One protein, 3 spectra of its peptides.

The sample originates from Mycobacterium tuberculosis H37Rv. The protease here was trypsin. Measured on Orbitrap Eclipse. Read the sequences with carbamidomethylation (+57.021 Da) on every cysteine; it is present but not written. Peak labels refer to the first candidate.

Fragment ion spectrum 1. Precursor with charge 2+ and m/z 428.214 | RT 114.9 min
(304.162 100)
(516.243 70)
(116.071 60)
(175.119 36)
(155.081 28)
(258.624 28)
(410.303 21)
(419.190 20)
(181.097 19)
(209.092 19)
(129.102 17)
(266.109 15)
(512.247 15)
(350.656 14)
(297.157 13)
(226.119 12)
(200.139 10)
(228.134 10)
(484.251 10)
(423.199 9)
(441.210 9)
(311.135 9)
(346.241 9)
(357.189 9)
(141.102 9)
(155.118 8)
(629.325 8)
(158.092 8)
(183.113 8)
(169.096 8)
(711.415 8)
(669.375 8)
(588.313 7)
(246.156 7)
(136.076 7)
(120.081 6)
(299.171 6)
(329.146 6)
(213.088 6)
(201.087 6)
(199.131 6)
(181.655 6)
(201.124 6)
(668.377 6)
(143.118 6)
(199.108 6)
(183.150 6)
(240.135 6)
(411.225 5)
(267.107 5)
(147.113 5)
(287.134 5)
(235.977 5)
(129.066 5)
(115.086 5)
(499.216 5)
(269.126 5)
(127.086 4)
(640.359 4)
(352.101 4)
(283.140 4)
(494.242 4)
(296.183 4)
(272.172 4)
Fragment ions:
158.092,y1-NH3
175.119,y1
199.108,a2
209.092,b2-H2O
258.624,y4++
287.134,y2-NH3
304.162,y2
419.190,y3
499.216,y4-NH3
516.243,y4
629.325,y5
Rank 1: EPIPDER
Confidence: 99%

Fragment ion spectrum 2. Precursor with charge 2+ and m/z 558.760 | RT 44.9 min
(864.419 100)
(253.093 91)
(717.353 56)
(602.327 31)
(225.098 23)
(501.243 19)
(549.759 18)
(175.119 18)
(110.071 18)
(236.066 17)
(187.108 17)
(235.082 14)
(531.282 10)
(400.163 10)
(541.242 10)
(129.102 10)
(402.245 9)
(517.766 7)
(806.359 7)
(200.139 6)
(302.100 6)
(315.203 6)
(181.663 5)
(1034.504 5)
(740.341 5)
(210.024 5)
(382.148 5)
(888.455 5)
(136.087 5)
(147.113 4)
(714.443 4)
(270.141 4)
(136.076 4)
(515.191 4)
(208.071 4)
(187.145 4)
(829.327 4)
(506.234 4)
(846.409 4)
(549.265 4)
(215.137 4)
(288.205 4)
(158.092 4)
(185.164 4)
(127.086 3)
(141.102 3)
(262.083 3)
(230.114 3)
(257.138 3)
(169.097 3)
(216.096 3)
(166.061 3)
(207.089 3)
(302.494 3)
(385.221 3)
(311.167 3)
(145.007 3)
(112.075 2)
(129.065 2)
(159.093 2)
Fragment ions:
110.071,Imm-H
158.092,y1-NH3
175.119,y1
225.098,a2
235.082,b2-H2O
253.093,b2
257.138,y4-H2O++
288.205,y2
382.148,b3-H2O
385.221,y3-NH3
400.163,b3
402.245,y3
501.243,y8++
515.191,b4
531.282,y4
549.759,parent-H2O++
602.327,y5
717.353,y6
846.409,y7-H2O
864.419,y7
Rank 1: DHFDAENLR
Confidence: 99%

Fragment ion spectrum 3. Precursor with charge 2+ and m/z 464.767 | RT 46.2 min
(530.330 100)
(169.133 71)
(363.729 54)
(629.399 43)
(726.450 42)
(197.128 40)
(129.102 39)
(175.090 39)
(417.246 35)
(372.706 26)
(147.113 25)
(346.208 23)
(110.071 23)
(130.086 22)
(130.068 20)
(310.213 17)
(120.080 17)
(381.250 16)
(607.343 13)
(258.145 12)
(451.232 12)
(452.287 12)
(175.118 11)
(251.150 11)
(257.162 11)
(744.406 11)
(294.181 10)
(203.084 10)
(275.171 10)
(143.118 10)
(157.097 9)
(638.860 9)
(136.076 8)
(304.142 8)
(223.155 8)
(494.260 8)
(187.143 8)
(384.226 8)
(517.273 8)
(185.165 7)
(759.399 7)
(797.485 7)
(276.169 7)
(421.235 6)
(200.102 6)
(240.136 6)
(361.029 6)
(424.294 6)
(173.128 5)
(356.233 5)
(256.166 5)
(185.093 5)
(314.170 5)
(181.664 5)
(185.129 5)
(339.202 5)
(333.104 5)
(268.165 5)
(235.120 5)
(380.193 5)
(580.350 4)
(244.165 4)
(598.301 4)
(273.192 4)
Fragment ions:
129.102,y1-H2O
130.086,y1-NH3
147.113,y1
169.133,internal PV-CO
175.090,a2
185.129,internal LA
197.128,internal PV
200.102,internal AQ
203.084,b2
256.166,internal LAA
257.162,y2-H2O
258.145,y2-NH3
268.165,internal APV
275.171,y2
310.213,internal PVL
346.208,y3
363.729,y7++
381.250,internal APVL
384.226,internal LAAQ
417.246,y4
452.287,internal PVLAA
530.330,y5
580.350,internal PVLAAQ
629.399,y6
726.450,y7
797.485,y8
Rank 1: MAPVLAAQK
Confidence: 99%

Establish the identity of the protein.
Putative Rieske 2Fe-2S iron-sulfur protein Rv3818 (Rv3818, P9WH21).

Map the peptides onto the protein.
DHFDAENLR (62-70), MAPVLAAQK (313-321), EPIPDER (378-384).

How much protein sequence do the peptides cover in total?
They account for 25 of the protein's 516 residues (5%).